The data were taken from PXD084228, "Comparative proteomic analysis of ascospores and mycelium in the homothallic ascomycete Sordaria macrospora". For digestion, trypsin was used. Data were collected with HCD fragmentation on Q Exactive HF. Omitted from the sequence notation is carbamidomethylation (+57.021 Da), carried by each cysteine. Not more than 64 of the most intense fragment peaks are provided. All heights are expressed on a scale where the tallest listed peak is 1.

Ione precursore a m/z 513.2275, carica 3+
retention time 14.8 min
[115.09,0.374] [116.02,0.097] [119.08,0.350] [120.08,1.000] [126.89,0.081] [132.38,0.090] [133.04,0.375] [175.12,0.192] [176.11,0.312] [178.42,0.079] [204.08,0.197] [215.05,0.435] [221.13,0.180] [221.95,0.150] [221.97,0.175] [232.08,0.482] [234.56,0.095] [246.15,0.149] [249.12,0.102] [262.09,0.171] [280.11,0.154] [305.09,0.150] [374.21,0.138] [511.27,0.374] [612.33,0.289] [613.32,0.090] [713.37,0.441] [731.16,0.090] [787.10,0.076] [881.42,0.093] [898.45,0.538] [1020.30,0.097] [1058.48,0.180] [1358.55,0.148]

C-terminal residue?
Arginine, symbol R.

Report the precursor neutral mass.
It is 1536.661 Da, since (m/z − 1.00728) × 3 gives that value.

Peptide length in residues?
13 residues long.

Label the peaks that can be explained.
120.08,immonium F
898.45,y8+
232.08,b2+
713.37,y6+
133.04,immonium C(cam)
511.27,y4+
612.33,y5+
204.08,a2+
175.12,y1+
221.13,int(FT-CO)
1058.48,y9+
262.09,int(TC)
246.15,y2+
374.21,y3+
249.12,int(FT)
881.42,y8-NH3+

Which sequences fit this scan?
ACFTCGQTTHQAR
P(correct): 0.99

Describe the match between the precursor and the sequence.
The m/z calculates to 513.2260, so the error is +2.9 ppm.

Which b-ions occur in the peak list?
b2.

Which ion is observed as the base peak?
Peak at m/z 120.08, assigned immonium F: the immonium ion of phenylalanine.